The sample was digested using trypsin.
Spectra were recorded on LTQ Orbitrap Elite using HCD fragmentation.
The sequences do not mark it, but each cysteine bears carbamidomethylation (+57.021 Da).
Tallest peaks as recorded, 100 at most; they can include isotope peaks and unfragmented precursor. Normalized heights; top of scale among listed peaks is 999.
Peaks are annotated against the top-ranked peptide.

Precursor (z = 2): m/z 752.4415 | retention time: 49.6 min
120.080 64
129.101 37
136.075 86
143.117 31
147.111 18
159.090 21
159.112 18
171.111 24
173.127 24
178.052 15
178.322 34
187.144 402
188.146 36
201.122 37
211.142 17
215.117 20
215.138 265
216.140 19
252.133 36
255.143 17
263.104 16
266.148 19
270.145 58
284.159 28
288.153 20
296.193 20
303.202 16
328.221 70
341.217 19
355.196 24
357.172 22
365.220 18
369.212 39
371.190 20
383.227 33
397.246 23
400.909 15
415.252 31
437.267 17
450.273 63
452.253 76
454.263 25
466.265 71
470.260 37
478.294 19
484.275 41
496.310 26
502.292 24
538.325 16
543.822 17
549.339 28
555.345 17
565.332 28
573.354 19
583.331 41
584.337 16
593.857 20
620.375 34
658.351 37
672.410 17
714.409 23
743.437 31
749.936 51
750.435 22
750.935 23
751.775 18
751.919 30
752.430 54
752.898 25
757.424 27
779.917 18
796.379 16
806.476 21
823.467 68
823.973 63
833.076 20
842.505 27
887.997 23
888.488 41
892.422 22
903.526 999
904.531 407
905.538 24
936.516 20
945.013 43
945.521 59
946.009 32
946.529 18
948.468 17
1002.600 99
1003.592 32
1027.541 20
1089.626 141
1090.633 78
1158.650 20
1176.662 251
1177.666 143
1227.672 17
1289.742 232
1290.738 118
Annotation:
y1: 147.11
y3: 303.20
y4: 450.27
y5: 549.34
y6: 620.38
y8: 806.48
y9: 903.53
y10: 1002.60
y11: 1089.63
y12: 1176.66
y13: 1289.74
b2: 215.14
b3: 328.22
b4: 415.25
b5: 502.29
y1-H2O: 129.10
y12-H2O: 1158.65
b4-H2O: 397.25
b5-H2O: 484.28
a2: 187.14
parent-H2O++: 743.44
int. VA-CO: 143.12
int. VA: 171.11
int. LS-CO: 173.13
int. LS: 201.12
int. SVP-H2O: 266.15
int. LSS-H2O: 270.15
int. SVP: 284.16
int. LSS: 288.15
int. PSVA: 355.20
int. SSVP: 371.19
int. VPSV: 383.23
int. PSVAV: 454.26
imm F: 120.08
a2 isotope: 188.15
b2 isotope: 216.14
y9 isotope: 904.53
y9 2nd isotope: 905.54
y11 isotope: 1090.63
y12 isotope: 1177.67
y13 isotope: 1290.74
Leading candidate: TILSSVPSVAVFGVK
Estimated probability: 99%
Other candidates: none found
Modified residues: none
Calculated monoisotopic mass: 1502.8708 Da
Cleavages seen: 11 of 14
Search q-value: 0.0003